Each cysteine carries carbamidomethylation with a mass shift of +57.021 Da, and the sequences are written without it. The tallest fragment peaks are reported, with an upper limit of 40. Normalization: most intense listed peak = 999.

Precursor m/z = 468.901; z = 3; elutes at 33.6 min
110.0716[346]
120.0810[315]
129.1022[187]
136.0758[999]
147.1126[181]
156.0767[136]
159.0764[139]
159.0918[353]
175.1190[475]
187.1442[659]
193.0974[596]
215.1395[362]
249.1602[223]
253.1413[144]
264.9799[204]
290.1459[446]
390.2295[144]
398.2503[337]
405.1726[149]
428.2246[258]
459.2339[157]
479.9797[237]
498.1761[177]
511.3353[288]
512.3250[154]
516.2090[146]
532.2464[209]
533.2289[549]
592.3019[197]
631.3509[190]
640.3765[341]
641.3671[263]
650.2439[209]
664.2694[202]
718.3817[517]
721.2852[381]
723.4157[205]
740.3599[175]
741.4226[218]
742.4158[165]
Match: RQILETMQN[Deamidated]DR
Probability: 0.99
Elemental formula: C56H97N19O21S | Monoisotopic mass: 1403.6827 Da | Intensity explained: 31% | Backbone bonds with an ion: 8 of 10 | From protein: Golgin subfamily A member 2 (GOLGA2, Q08379) | Protein positions: 522-532 | Species: Homo sapiens | Precursor neutral mass: 1403.681 Da | Residues the ladder does not order: R1-I3
Peak annotations: 175.12 = y1+; 290.15 = y2+; 405.17 = y3+; 533.23 = y4+; 664.27 = y5+; 398.25 = b3+; 511.34 = b4+; 640.38 = b5+; 741.42 = b6+; 516.21 = y4-NH3+; 723.42 = b6-H2O+; 428.22 = b7-NH3++

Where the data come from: The specimen is from Homo sapiens. Proteolysis: trypsin. Fragmented using HCD.